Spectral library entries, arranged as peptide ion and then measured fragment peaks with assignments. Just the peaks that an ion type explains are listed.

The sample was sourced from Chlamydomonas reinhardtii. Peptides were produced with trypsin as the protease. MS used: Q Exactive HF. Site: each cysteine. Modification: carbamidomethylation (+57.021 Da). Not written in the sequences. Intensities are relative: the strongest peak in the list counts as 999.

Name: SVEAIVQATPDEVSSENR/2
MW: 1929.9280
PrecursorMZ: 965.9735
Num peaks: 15
159.112 10 a2
175.119 23 y1
187.108 28 b2
201.085 21 int EA
316.148 40 b3
369.177 75 b4-H2O
387.186 150 b4
482.256 61 b5-H2O
500.272 89 b5
820.386 163 y7
1032.460 861 y9
1133.500 420 y10
1204.545 999 y11
1332.592 943 y12
1431.664 948 y13
Assignment confidence: confident, 99%